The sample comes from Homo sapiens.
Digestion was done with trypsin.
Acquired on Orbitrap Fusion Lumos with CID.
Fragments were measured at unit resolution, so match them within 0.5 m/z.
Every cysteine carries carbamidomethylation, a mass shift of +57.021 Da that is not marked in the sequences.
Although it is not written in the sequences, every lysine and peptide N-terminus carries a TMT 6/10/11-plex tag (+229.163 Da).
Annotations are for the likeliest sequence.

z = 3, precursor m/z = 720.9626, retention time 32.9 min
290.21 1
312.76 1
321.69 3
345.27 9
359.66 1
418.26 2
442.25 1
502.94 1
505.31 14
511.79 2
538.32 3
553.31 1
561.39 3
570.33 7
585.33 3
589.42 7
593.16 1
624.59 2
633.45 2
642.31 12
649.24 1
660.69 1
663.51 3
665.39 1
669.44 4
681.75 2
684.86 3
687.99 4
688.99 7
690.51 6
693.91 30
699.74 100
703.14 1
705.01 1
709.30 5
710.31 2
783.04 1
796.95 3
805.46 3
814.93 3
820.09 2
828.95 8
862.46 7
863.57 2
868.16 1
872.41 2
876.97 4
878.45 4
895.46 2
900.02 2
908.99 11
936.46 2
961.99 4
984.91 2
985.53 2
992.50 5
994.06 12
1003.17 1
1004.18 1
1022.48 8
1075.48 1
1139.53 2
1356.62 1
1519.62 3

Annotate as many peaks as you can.
y4 (505.31) | y5 (642.31) | y5++ (321.69) | y6 (805.46) | y7 (862.46) | y8 (1022.48) | y8++ (511.79) | y9++ (585.33) | y14++ (908.99) | b1 (345.27) | b3 (589.42) | b5 (878.45) | b6 (992.50) | b7 (1139.53) | b7++ (570.33) | b9 (1356.62) | b10 (1519.62) | b11++ (828.95) | b12++ (872.41) | b14++ (994.06) | y14-H2O++ (900.02) | a4 (690.51) | y7 isotope (863.57)

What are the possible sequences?
DPFECNM(+15.99)CGYHSQDR
Reliability: 0.99

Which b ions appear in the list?
b1, b3, b5, b6, b7, b9, b10, b11, b12 and b14.

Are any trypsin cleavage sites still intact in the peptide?
No missed cleavages.

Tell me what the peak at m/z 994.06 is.
Peak m/z 994.06 -> b14++: the first 14 residues (DPFECNMCGYHSQD), charge 2+.

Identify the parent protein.
DNA-binding protein Ikaros (IKZF1, Q13422), residues 488 to 502.